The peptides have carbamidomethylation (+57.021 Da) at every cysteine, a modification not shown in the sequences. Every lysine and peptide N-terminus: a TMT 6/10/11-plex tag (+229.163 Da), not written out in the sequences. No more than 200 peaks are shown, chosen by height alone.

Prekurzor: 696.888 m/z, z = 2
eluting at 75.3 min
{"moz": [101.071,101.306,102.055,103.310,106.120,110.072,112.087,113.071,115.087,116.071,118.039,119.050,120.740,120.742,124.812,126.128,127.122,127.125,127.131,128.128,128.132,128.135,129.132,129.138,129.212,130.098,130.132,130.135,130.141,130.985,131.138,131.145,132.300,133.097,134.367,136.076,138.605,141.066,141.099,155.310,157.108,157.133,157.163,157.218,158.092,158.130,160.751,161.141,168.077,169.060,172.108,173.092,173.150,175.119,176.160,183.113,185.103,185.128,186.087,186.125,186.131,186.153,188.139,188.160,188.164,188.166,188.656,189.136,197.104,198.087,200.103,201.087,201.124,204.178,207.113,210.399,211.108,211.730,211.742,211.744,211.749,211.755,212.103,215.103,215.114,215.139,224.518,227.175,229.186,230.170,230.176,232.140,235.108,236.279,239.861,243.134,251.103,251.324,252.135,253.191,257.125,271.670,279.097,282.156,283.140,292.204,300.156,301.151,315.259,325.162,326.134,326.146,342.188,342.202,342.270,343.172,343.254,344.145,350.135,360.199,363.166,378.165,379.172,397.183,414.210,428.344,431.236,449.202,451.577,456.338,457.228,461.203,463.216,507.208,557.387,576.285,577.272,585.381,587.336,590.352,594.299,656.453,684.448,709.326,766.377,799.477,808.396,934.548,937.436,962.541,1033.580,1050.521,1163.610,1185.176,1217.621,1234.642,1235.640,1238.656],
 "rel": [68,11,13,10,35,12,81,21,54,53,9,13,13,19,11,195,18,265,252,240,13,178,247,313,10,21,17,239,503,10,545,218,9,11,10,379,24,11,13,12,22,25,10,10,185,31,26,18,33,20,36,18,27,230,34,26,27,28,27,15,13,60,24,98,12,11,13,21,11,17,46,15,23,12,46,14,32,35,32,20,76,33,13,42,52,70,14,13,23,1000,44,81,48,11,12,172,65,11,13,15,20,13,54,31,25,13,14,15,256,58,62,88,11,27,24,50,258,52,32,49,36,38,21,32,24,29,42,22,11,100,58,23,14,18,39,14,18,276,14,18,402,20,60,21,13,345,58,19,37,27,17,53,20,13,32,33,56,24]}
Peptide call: ILEVDYAQGR 99%
Elemental formula: C59[13C]4H102N15[15N]O19; Explained intensity: 80%; Backbone bonds with an ion: 9 of 9; Source protein: COP9 signalosome complex subunit 7 (CSN7, Q9V4S8); Protein positions: 159-168; Organism: Drosophila melanogaster; Neutral mass: 1391.761 Da; Stretches of unproven order: none
Peak identities: Q immonium 101.07, E immonium 102.06, R-NH3 immonium 112.09, tag reporter 126.13, tag reporter 127.12, tag reporter 127.13, tag reporter 127.13, tag reporter 128.13, tag reporter 128.13, tag reporter 128.14, tag reporter 129.13, tag reporter 129.14, tag reporter 130.13, tag reporter 130.14, tag reporter 130.14, tag reporter 131.14, tag reporter 131.15, Y immonium 136.08, y1-H2O 157.11, y1-NH3 158.09, internal-AQ-CO 172.11, y1 175.12, internal-QG 186.09, internal-AQ 200.10, internal-YA-CO 207.11, internal-VD 215.10, y2-NH3 215.11, internal-LE-CO 215.14, cleaved tag 230.17, y2 232.14, internal-YA 235.11, internal-LE 243.13, internal-DY-CO 251.10, internal-AQG 257.13, internal-DY 279.10, a1 315.26, internal-EVD-H2O 326.13, y3-H2O 342.19, internal-LEV 342.20, y3-NH3 343.17, b1 343.25, internal-EVD 344.15, internal-DYA 350.14, y3 360.20, internal-YAQ 363.17, internal-VDY 378.17, internal-VDY isotope 379.17, y4-NH3 414.21, a2 428.34, y4 431.24, internal-VDYA 449.20, b2 456.34, internal-LEVD 457.23, internal-EVDY 507.21, a3 557.39, y5-NH3 577.27, b3 585.38, y5 594.30, a4 656.45, b4 684.45, y6 709.33, b5 799.48, y7 808.40, a6 934.55, y8 937.44, b6 962.54, b7 1033.58, y9 1050.52

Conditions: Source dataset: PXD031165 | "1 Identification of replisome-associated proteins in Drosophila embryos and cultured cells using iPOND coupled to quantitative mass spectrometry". The sample under study is from Drosophila melanogaster. Conditions of this sample: material: whole embryos; time: 3-5 h after egg laying (post-MZT); extract: iPOND streptavidin pull-down of EdU-labelled nascent chromatin; multiplexed conditions: EdU pulse and thymidine chase replicates. Digestion enzyme: trypsin. Ions fragmented via HCD.